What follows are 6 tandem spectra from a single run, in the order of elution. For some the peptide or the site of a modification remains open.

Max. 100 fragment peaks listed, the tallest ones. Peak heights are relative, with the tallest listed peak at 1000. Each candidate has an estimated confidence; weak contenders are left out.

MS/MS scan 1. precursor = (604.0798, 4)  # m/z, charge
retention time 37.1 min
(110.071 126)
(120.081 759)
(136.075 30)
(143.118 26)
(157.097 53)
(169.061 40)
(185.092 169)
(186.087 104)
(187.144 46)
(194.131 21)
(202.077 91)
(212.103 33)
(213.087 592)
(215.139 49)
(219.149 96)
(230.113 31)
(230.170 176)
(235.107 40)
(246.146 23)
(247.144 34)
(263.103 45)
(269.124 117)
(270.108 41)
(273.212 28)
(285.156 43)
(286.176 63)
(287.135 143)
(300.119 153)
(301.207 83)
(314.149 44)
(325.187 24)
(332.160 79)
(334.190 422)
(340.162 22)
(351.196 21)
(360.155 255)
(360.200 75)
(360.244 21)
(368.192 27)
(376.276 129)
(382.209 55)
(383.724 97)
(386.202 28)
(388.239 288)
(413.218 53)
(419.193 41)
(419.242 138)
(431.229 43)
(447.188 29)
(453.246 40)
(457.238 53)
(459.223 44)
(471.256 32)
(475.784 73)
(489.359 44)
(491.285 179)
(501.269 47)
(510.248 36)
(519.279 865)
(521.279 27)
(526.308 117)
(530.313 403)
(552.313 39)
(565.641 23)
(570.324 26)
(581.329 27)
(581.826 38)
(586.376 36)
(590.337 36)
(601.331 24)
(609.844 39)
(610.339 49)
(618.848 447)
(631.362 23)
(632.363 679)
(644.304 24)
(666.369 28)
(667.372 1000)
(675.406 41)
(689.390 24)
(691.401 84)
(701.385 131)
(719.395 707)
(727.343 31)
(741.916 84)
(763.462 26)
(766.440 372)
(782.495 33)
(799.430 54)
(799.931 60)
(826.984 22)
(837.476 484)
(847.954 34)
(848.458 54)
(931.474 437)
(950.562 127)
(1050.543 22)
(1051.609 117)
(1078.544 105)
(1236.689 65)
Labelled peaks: {"y1": 376.276, "y3": 530.313, "y4": 667.372, "y4(2+)": 334.190, "y5": 766.440, "y5(2+)": 383.724, "y6": 837.476, "y6(2+)": 419.242, "y7": 950.562, "y7(2+)": 475.784, "y8": 1051.609, "y8(2+)": 526.308, "y9(2+)": 590.337, "y10": 1236.689, "y10(2+)": 618.848, "y12(2+)": 741.916, "y13(2+)": 799.430, "y14(2+)": 847.954, "y14(3+)": 565.641, "b1": 301.207, "b2": 388.239, "b3": 519.279, "b4": 632.363, "b5": 719.395, "b7": 931.474, "b8": 1078.544, "y9-18(2+)": 581.329, "y9-17(2+)": 581.826, "y10-18(2+)": 609.844, "y10-17(2+)": 610.339, "b3-18": 501.269, "b5-18": 701.385, "a1": 273.212, "a2": 360.244, "a3": 491.285, "a5": 691.401, "a8": 1050.543, "int. VG": 157.097, "int. SP": 185.092, "int. GQ": 186.087, "int. TI-28": 187.144, "int. QT-18": 212.103, "int. PD": 213.087, "int. TI": 215.139, "int. FV-28": 219.149, "int. QT": 230.113, "int. DF-28": 235.107, "int. FV": 247.144, "int. DF": 263.103, "int. GQT-18": 269.124, "int. VGQ": 285.156, "int. TIA": 286.176, "int. GQT": 287.135, "int. SPD": 300.119, "int. PDF": 360.155, "int. VGQT": 386.202, "int. SMIS": 419.193, "int. SPDF": 447.188, "int. PDFV": 459.223, "int. PDFVGQ": 644.304, "imm. H": 110.071, "imm. F": 120.081, "tag ion": 230.170, "y13(2+) isotope": 799.931, "y14(2+) isotope": 848.458}
Potential peptides: {"(+229.16)-ASMISPDFVGQTIAVHN(-17.03)GK(+229.16)": "75%"}

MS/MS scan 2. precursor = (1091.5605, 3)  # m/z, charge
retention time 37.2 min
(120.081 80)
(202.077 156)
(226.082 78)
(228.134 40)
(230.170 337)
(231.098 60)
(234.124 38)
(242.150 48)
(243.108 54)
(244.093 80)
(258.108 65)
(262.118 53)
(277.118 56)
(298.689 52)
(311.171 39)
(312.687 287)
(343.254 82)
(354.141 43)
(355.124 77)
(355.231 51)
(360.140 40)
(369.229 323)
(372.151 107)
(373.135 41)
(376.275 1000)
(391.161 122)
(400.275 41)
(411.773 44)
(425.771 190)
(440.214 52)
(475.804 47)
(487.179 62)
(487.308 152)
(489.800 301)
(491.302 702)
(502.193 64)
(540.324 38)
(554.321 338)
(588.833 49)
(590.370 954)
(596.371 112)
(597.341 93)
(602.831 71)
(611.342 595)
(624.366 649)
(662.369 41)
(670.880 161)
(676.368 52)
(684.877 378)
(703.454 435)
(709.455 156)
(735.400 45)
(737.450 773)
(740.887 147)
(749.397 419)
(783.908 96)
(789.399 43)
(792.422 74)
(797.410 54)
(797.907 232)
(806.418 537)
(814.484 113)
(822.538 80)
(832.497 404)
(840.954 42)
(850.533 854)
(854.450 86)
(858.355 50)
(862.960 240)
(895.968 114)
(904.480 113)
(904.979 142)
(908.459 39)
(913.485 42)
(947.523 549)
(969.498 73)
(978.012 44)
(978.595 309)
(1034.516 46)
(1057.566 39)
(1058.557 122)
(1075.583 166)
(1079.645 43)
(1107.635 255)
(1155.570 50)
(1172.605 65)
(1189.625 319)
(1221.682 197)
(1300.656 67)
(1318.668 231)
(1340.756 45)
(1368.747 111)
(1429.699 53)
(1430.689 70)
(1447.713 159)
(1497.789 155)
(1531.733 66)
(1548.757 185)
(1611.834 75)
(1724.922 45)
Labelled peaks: {"y1": 376.275, "y2": 491.302, "y3": 590.370, "y4": 703.454, "y5": 832.497, "y6": 947.523, "y7": 1075.583, "y8": 1189.625, "y9": 1318.668, "y10": 1447.713, "y11": 1548.757, "b1": 343.254, "b2": 400.275, "b3": 487.308, "b4": 624.366, "b4(2+)": 312.687, "b5": 737.450, "b5(2+)": 369.229, "b6": 850.533, "b6(2+)": 425.771, "b7": 978.595, "b7(2+)": 489.800, "b8": 1107.635, "b8(2+)": 554.321, "b9": 1221.682, "b9(2+)": 611.342, "b10": 1368.747, "b10(2+)": 684.877, "b11": 1497.789, "b11(2+)": 749.397, "b12": 1611.834, "b12(2+)": 806.418, "b13": 1724.922, "b13(2+)": 862.960, "b14(2+)": 913.485, "b15(2+)": 978.012, "y5-18": 814.484, "y7-18": 1057.566, "y7-17": 1058.557, "y8-17": 1172.605, "y9-18": 1300.656, "y10-18": 1429.699, "y10-17": 1430.689, "y11-17": 1531.733, "b9-17(2+)": 602.831, "b10-17(2+)": 676.368, "b11-17(2+)": 740.887, "b12-18(2+)": 797.410, "b12-17(2+)": 797.907, "b13-17(2+)": 854.450, "b14-18(2+)": 904.480, "b14-17(2+)": 904.979, "b15-17(2+)": 969.498, "a4": 596.371, "a5": 709.455, "a6": 822.538, "a8": 1079.645, "a10": 1340.756, "int. EN-18": 226.082, "int. NL": 228.134, "int. TE": 231.098, "int. NF-28": 234.124, "int. IQ": 242.150, "int. NQ": 243.108, "int. EN": 244.093, "int. QE": 258.108, "int. NF": 262.118, "int. FE": 277.118, "int. QEN-18": 354.141, "int. EEN-18": 355.124, "int. LIQ": 355.231, "int. TEE": 360.140, "int. QEN": 372.151, "int. EEN": 373.135, "int. ENF": 391.161, "int. ENQD": 487.179, "imm. F": 120.081, "tag ion": 230.170}
Potential peptides: {"(+229.16)-LGSHLIQENFENLTEENQDEIVDK(+229.16)": "99%"}
From protein: Chaperone protein ClpB (clpB, A0A4U8W007)
Location: 716-739

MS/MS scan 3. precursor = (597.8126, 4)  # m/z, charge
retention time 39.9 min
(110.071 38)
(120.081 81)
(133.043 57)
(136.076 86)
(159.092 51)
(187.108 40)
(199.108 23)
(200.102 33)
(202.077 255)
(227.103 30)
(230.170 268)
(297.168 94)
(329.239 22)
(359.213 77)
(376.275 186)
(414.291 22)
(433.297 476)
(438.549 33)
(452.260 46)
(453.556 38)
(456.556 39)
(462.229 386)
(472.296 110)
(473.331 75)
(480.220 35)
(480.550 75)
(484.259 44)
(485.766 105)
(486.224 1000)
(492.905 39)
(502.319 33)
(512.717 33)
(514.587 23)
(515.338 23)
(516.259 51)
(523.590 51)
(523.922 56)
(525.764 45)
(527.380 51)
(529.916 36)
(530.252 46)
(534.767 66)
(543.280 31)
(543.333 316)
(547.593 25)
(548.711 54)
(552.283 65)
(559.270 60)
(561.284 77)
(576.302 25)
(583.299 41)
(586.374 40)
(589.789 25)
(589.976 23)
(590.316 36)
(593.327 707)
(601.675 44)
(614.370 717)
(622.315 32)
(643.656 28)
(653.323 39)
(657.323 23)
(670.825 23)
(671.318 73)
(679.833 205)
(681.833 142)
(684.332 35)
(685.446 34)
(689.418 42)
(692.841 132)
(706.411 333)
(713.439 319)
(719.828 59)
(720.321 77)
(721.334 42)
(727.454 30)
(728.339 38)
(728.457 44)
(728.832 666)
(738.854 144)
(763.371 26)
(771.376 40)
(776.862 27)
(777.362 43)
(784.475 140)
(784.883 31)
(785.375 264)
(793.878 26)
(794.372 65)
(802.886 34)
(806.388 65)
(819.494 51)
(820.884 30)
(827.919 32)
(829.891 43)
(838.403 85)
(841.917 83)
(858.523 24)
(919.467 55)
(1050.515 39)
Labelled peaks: {"y1": 376.275, "y2": 433.297, "y3": 593.327, "y3(2+)": 297.168, "y4": 706.411, "y5": 819.494, "y7(2+)": 543.280, "y9(2+)": 653.323, "y10(2+)": 681.833, "y11(2+)": 738.854, "y12(2+)": 802.886, "y13(2+)": 838.403, "y15(4+)": 462.229, "b1": 359.213, "b2": 472.296, "b3": 543.333, "b4": 614.370, "b5": 713.439, "b6": 784.475, "y3-17": 576.302, "y7-17(2+)": 534.767, "y12-18(2+)": 793.878, "y12-17(2+)": 794.372, "y13-17(2+)": 829.891, "a3": 515.338, "a4": 586.374, "a5": 685.446, "int. AQ": 200.102, "imm. C(cam)": 133.043, "imm. Y": 136.076, "tag ion": 230.170}
Potential peptides: {"(+229.16)-EIAAVAQNGGYDLILC(+57.02)GK(+229.16) and a calcium ion in place of two protons (+37.947 Da), position not fixed by the fragments": "90%"}

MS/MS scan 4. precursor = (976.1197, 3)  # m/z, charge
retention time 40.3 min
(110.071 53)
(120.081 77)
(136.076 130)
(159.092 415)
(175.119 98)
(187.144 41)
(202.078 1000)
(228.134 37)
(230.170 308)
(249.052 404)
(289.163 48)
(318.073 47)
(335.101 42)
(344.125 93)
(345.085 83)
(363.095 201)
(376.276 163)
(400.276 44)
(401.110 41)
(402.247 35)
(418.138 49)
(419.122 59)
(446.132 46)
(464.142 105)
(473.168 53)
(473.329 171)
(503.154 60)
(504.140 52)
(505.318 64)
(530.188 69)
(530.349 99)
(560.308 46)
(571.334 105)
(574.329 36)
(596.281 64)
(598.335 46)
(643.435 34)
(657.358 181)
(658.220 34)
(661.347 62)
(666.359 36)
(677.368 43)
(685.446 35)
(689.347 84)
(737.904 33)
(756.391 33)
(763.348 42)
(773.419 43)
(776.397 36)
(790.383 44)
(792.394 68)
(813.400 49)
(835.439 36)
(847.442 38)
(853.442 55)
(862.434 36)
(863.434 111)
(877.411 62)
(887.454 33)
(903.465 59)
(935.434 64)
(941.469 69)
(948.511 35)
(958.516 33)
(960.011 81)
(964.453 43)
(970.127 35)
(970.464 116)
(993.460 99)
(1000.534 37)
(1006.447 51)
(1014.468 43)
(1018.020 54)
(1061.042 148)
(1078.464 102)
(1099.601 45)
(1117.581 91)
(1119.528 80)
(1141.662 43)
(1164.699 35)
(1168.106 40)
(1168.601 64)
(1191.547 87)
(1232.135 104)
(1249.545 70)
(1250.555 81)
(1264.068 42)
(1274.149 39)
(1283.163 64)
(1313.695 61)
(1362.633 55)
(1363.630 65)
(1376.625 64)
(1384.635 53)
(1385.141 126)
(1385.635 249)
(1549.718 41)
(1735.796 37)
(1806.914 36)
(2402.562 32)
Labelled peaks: {"y1": 175.119, "y2": 289.163, "y3": 402.247, "y5": 661.347, "y6": 790.383, "y7": 877.411, "y8": 1006.447, "y10": 1249.545, "y11": 1362.633, "b4": 763.348, "b7": 1078.464, "b8": 1191.547, "b7-64": 1014.468, "imm. W": 159.092, "tag ion": 230.170, "y10 isotope": 1250.555, "y11 isotope": 1363.630}
Potential peptides: {"(+229.16)-M(+15.99)EEQNSNIWWLNEESEQMLNR as its M+1 isotope": "90%"}

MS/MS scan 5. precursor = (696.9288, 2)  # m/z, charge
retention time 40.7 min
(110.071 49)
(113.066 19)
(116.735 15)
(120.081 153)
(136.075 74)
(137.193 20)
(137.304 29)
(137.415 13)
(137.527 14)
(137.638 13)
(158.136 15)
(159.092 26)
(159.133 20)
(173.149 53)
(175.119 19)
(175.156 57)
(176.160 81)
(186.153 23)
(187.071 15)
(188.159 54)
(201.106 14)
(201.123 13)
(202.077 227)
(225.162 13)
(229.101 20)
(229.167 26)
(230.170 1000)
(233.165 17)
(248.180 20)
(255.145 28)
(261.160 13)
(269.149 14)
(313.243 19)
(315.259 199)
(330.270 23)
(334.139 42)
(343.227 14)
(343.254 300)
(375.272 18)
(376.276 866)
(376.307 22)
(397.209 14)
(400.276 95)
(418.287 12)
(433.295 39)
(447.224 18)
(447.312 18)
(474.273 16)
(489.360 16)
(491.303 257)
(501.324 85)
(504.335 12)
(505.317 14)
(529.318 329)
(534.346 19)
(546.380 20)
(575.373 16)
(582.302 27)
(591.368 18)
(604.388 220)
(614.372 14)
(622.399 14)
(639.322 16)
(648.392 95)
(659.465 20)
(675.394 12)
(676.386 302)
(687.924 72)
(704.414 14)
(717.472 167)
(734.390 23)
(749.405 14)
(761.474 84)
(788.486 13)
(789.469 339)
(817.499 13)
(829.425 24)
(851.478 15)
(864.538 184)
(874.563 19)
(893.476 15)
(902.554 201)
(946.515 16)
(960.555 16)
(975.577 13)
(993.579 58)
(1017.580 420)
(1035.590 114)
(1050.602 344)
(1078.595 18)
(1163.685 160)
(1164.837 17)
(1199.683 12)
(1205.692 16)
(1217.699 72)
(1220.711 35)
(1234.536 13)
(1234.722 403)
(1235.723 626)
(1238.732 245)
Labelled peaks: {"y1": 376.276, "y2": 491.303, "y3": 604.388, "y4": 717.472, "y5": 864.538, "y6": 993.579, "y7": 1050.602, "b1": 343.254, "b2": 400.276, "b3": 529.318, "b4": 676.386, "b5": 789.469, "b6": 902.554, "b7": 1017.580, "y2-17": 474.273, "y6-18": 975.577, "a1": 315.259, "a3": 501.324, "a4": 648.392, "a5": 761.474, "a6": 874.563, "parent-18(2+)": 687.924, "int. GE": 187.071, "int. FL-28": 233.165, "int. FL": 261.160, "int. GEF": 334.139, "int. GEFL": 447.224, "imm. F": 120.081, "tag ion": 230.170}
Potential peptides: {"(+229.16)-LGEFLIDK(+229.16)": "70%", "(+229.16)-LGEFIIDK(+229.16)": "30%"}
The sequence fits with Ile and with Leu.

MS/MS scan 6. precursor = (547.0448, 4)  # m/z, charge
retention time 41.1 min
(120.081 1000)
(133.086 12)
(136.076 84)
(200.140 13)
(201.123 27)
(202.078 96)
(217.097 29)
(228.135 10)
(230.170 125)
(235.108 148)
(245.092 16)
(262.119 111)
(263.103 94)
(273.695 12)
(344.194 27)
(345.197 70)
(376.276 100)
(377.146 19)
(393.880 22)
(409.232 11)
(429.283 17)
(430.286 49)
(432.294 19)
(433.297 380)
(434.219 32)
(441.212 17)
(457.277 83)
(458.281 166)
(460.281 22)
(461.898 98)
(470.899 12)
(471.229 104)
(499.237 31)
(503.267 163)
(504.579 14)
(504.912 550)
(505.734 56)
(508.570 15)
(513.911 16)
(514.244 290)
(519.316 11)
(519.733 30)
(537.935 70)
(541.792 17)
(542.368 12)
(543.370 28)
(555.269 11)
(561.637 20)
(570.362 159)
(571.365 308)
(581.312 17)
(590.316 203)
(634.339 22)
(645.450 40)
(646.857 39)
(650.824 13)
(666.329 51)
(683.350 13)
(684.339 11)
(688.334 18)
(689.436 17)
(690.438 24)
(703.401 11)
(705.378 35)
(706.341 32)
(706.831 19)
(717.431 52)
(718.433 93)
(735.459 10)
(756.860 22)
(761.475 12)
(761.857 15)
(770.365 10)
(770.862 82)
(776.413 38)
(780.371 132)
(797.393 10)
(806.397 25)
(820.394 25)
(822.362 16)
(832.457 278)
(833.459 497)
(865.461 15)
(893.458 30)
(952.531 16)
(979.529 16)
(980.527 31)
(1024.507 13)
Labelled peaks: {"y1": 376.276, "y2": 433.297, "y3(2+)": 273.695, "y4": 645.450, "y8(2+)": 541.792, "y9(2+)": 590.316, "y10(2+)": 646.857, "y11(2+)": 703.401, "b3": 503.267, "b4": 666.329, "b5": 780.371, "b6": 893.458, "y9-18(2+)": 581.312, "a6": 865.461, "imm. Y": 136.076, "tag ion": 230.170}
Potential peptides: {"(+229.16)-TGDYNILPAAQEVLGK(+229.16) plus a calcium ion in place of two protons (+37.947 Da), site not determined": "90%"}
From protein: OmpA-like domain-containing protein (EU348_01860, A0A411DI26)
Location: 156-171

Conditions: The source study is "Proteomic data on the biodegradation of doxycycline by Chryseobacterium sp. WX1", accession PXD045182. Source species: Chryseobacterium sp. P567. The sample: strain: WX1; material: cells; time: 24 h; medium: doxycycline degradation medium. Enzyme: trypsin. Spectra were acquired by HCD fragmentation; the instrument was Orbitrap Exploris 480.